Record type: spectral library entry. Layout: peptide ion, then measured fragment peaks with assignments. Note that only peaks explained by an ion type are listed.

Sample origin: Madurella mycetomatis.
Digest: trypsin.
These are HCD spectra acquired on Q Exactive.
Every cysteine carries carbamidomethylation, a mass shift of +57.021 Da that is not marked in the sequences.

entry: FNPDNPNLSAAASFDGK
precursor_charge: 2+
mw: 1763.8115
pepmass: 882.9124
productMz: [327.129, 853.405, 213.087, 1177.580, 212.103, 553.260, 204.135, 624.296, 766.373, 695.334, 319.161, 262.119, 966.485, 466.230, 185.092, 554.290, 325.187, 245.093, 184.108, 230.113, 483.259, 571.216, 535.246, 474.201, 448.215, 147.113]
h: [100, 80, 76, 70, 62, 54, 52, 46, 42, 41, 39, 38, 33, 25, 23, 23, 22, 22, 14, 12, 11, 11, 11, 10, 10, 9]
annotation: ["int(NPD)", "y9", "int(PD)", "y12", "int(NP)", "y5", "y2", "y6", "y8", "y7", "y3", "b2", "y10", "y4", "int(PD-CO)", "int(PNLSAA)", "int(PNL)", "b2-NH3", "int(NP-CO)", "int(SAA)", "int(PNLSA)", "b5-NH3", "y5-H2O", "b4", "y4-H2O", "y1"]
Reliability: confident, 99%